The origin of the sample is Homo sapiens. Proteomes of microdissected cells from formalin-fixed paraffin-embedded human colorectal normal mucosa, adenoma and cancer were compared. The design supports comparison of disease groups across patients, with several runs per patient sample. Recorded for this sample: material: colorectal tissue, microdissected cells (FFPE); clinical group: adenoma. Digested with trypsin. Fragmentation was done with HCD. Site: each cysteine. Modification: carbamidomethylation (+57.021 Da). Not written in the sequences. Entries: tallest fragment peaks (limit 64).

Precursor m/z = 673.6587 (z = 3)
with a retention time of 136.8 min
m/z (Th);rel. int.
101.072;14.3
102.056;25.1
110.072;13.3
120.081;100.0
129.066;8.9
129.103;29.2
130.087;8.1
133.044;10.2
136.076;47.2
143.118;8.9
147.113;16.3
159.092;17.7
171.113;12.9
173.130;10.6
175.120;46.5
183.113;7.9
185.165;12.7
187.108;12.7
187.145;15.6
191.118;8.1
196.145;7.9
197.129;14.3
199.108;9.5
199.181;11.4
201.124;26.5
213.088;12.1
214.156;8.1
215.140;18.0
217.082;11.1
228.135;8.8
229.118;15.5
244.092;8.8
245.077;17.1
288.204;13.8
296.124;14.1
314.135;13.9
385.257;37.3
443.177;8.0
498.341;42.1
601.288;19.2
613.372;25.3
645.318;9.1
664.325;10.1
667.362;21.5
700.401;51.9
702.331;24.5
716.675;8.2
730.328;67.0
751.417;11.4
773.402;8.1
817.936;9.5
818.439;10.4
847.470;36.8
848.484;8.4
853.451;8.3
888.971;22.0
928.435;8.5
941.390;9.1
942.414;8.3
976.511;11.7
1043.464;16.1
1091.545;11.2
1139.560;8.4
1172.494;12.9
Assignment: RWSGNEPTDEFSDLPLR
Estimated confidence: very high
Modifications: none
Precursor error: +2.4 ppm
Bonds covered: 11 of 16
Stretches of unproven order: R1-N5, P7-T8
Peak assignments: imm. E 102.056, imm. F 120.081, imm. W 159.092, internal-PT-CO 171.113, y1 175.120, internal-PT 199.108, internal-DL-CO 201.124, internal-TD 217.082, internal-DL 229.118, internal-NE 244.092, internal-DE 245.077, y2 288.204, internal-PTD-H2O 296.124, internal-PTD 314.135, y3 385.257, internal-EPTD 443.177, y4 498.341, b5 601.288, y5 613.372, y11++ 645.318, y6 700.401, a6 702.331, b6 730.328, y7 847.470, b8 928.435, y8 976.511, b9 1043.464, y9 1091.545, b10 1172.494